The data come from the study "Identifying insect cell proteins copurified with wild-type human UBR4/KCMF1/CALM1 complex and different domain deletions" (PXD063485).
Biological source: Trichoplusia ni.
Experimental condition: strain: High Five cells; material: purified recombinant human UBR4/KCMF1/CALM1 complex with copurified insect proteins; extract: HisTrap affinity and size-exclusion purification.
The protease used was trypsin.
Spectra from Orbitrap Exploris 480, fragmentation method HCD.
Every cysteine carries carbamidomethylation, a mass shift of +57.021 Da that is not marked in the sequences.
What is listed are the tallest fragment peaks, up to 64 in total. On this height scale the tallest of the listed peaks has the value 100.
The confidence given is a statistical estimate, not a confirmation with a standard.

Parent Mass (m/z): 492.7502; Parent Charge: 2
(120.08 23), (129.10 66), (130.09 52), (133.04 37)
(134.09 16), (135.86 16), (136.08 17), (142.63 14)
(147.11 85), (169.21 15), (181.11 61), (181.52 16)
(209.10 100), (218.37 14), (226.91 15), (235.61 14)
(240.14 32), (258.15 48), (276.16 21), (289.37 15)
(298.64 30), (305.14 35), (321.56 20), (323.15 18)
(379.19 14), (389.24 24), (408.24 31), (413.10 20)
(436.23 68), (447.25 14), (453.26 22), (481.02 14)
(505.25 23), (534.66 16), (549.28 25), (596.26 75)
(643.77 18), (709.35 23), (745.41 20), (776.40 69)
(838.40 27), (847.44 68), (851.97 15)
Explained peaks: 147.11 is y1 +K, 276.16 is y2 +E, 389.24 is y3 +L, 549.28 is y4 +C, 776.40 is y6 +NL, 847.44 is y7 +A, 209.10 is b2 +HA, 323.15 is b3 +N, 436.23 is b4 +L, 596.26 is b5 +C, 298.64 is b5 2+, 709.35 is b6 +L, 838.40 is b7 +E, 129.10 is y1-H2O, 130.09 is y1-NH3, 258.15 is y2-H2O, 305.14 is b3-H2O, 181.11 is a2, 408.24 is a4, 133.04 is imm(C(cam))
Best match: HANLCLEK (0.99)
Formula: C41H69N13O13S | Error: -0.0 ppm | Share of listed intensity explained: 71% | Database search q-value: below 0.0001 | Protein match: protein O-GlcNAc transferase (LOC113498372, A0A7E5W1N0) | Protein's organism: Trichoplusia ni